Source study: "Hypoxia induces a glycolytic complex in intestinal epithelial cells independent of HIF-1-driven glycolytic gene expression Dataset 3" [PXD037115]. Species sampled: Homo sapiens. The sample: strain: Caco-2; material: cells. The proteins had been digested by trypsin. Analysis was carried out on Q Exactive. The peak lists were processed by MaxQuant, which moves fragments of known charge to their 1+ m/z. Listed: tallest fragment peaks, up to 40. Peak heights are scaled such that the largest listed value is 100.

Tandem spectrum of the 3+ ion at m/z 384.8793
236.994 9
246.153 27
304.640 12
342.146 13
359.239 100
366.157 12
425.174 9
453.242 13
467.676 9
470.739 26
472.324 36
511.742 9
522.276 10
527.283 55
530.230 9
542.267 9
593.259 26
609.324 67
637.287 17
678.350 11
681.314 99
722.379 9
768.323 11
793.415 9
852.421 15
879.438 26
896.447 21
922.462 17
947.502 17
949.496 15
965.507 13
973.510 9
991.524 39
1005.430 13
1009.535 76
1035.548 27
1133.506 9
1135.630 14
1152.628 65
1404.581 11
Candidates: {"VLITTDLLAR + a calcium ion in place of two protons (+37.947 Da) (site open)": 0.90}
Neutral mass: 1151.616 Da
Fragment ions:
236.994 9 unassigned
246.153 27 y2
304.640 12 y5-NH3(2+)
342.146 13 unassigned
359.239 100 y3
366.157 12 unassigned
425.174 9 unassigned
453.242 13 unassigned
467.676 9 unassigned
470.739 26 y8(2+)
472.324 36 y4
511.742 9 unassigned
522.276 10 unassigned
527.283 55 y9(2+)
530.230 9 unassigned
542.267 9 unassigned
593.259 26 unassigned
609.324 67 unassigned
637.287 17 unassigned
678.350 11 unassigned
681.314 99 b6
722.379 9 unassigned
768.323 11 unassigned
793.415 9 unassigned
852.421 15 unassigned
879.438 26 unassigned
896.447 21 unassigned
922.462 17 y8-H2O
947.502 17 unassigned
949.496 15 unassigned
965.507 13 unassigned
973.510 9 unassigned
991.524 39 unassigned
1005.430 13 unassigned
1009.535 76 unassigned
1035.548 27 y9-H2O
1133.506 9 unassigned
1135.630 14 unassigned
1152.628 65 precursor
1404.581 11 unassigned